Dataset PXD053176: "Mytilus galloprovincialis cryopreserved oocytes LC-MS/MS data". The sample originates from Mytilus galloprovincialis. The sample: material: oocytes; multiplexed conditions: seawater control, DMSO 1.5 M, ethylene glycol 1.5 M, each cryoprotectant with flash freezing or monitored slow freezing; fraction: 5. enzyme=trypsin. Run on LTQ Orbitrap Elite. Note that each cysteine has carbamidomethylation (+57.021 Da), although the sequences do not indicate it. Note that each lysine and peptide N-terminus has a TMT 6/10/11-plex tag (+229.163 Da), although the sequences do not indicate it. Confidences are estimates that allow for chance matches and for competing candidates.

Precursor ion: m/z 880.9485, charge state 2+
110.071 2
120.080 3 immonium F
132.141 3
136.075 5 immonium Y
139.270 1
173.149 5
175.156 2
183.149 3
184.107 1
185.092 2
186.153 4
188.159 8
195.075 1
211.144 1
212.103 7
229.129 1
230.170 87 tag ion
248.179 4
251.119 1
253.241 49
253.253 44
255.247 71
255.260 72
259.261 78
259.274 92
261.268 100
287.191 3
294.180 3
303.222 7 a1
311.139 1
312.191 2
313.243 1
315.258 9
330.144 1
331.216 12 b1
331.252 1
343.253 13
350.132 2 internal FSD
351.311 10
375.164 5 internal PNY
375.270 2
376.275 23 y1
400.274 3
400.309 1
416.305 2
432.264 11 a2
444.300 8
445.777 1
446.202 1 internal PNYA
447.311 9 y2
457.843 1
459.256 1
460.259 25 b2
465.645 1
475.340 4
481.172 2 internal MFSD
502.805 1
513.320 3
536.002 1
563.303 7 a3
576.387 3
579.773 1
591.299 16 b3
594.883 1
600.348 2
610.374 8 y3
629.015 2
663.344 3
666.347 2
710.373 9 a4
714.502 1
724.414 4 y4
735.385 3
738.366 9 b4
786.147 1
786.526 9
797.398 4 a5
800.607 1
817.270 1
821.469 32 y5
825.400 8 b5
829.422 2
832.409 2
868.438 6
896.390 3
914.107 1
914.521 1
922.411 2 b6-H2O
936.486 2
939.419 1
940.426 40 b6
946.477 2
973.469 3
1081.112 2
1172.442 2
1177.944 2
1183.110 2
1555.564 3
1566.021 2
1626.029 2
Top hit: TEMFSDPNYAK
Certainty: 0.99
PTMs: only the fixed ones
Elemental formula: C73[13C]8H123N15[15N]2O24S
Error: -1.8 ppm
Share of listed intensity explained: 32%
Cleavages seen: 10 of 10
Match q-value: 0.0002
Protein match: Carnitine O-palmitoyltransferase 2 (MGAL_10B052332, A0A8B6EIF1)
Protein positions: 582-592
Precursor neutral mass: 1759.882 Da
Order taken from the database: none